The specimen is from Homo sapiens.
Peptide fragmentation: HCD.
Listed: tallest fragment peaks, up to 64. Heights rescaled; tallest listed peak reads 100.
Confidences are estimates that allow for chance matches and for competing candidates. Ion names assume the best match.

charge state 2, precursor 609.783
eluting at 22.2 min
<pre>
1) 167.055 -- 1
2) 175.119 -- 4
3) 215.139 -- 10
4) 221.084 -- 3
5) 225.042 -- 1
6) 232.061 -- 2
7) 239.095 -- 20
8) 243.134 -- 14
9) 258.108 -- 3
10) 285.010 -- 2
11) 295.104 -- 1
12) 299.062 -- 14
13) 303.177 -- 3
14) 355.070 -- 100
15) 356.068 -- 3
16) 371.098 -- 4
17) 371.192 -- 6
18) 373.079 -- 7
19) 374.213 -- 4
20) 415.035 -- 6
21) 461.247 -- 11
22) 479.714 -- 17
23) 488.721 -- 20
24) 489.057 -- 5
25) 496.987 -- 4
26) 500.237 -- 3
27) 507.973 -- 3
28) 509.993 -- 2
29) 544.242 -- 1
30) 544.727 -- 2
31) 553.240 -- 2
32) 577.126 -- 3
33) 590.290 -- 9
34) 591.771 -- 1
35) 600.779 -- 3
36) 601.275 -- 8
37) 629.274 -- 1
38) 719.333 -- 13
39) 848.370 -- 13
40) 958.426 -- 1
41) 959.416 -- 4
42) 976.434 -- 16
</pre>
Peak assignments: 175.119 [y1 +R]; 303.177 [y2 +Q]; 374.213 [y3 +A]; 461.247 [y4 +S]; 590.290 [y5 +E]; 719.333 [y6 +E]; 848.370 [y7 +E]; 976.434 [y8 +Q]; 488.721 [y8^2]; 553.240 [y9^2 +E]; 243.134 [b2 +LE]; 371.192 [b3 +Q]; 500.237 [b4 +E]; 629.274 [b5 +E]; 958.426 [y8-18]; 959.416 [y8-17]; 479.714 [y8-18^2]; 544.242 [y9-18^2]; 544.727 [y9-17^2]; 215.139 [a2]; 600.779 [prec-18^2]; 601.275 [prec-17^2]; 258.108 [internal EQ]
Best match: LEQEEESAQR
Chance of being right: 0.99
From protein: Uncharacterized protein C19orf44 (C19orf44, Q9H6X5)
Protein positions: 380-389
Observed mass: 1217.551 Da
Residues whose order the peaks leave open: none